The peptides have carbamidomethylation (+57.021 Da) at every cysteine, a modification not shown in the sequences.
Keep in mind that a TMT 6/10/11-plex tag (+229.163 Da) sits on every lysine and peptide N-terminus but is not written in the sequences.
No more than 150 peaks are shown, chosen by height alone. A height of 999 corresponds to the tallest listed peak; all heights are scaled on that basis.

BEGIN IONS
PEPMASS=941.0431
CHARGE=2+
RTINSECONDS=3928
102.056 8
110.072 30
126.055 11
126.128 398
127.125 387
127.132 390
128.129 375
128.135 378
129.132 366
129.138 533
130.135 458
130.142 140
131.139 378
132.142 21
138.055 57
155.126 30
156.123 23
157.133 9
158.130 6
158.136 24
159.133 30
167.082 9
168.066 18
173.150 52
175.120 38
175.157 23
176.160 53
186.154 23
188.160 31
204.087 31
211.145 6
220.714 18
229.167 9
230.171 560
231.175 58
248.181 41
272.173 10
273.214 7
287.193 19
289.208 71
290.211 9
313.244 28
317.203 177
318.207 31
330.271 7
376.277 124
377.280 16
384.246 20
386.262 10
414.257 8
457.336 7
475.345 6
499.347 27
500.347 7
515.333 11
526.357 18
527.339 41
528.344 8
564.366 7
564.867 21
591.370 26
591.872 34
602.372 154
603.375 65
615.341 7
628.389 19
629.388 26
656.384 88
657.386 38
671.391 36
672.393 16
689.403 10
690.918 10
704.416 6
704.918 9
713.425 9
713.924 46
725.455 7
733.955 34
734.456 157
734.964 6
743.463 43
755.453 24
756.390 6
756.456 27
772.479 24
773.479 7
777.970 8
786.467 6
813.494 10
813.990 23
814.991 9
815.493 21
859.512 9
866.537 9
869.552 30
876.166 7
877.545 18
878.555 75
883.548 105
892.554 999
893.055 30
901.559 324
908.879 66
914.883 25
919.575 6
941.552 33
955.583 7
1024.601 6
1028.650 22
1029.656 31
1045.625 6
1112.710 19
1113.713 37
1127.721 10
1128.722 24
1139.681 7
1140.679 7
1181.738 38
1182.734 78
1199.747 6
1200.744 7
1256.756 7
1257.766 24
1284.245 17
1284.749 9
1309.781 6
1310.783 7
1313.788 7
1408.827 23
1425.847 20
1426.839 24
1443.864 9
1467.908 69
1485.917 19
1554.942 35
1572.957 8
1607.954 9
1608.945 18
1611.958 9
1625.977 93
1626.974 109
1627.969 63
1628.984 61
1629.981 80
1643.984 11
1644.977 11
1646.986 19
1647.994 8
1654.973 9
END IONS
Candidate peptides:
1. SPIEVKS(ph)PEK: very high
PTMs: phosphorylation on S7; Calculated monoisotopic mass: 1880.0629 Da; Intensity explained: 59%; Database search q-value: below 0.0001; From protein: Neurofilament heavy polypeptide (Nefh, P19246); Neutral mass: 1880.072 Da; Order not shown by the fragments: P8-E9
Peak identities: 102.056 Imm-E, 126.128 tag reporter, 127.125 tag reporter, 127.132 tag reporter, 128.129 tag reporter, 128.135 tag reporter, 129.132 tag reporter, 129.138 tag reporter, 130.135 tag reporter, 130.142 tag reporter, 131.139 tag reporter, 132.142 tag reporter M+1, 230.171 tag ion, 231.175 tag ion M+1, 289.208 a1, 290.211 a1 M+1, 317.203 b1, 318.207 b1 M+1, 376.277 y1, 377.280 y1 M+1, 386.262 a2, 414.257 b2, 499.347 a3, 500.347 a3 M+1, 527.339 b3, 528.344 b3 M+1, 564.366 y6-H3PO4++, 591.370 b7-H3PO4++, 591.872 b7-H3PO4++ M+1, 602.372 y3, 603.375 y3 M+1, 628.389 a4, 656.384 b4, 657.386 b4 M+1, 671.391 y4-H3PO4, 672.393 y4-H3PO4 M+1, 704.416 b9-H3PO4++, 704.918 b9-H3PO4++ M+1, 733.955 y9-H3PO4++, 755.453 b5, 1028.650 y5-H3PO4, 1112.710 b6, 1127.721 y6-H3PO4, 1181.738 b7-H3PO4, 1256.756 y7-H3PO4

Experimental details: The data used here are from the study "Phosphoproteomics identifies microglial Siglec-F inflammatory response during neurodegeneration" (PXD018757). Species of origin: Mus musculus. Sample details: method: TMT labelled, phosphopeptide enrichment, LC-MS/MS. Digestion was done with trypsin. Tandem mass spectra were obtained by HCD.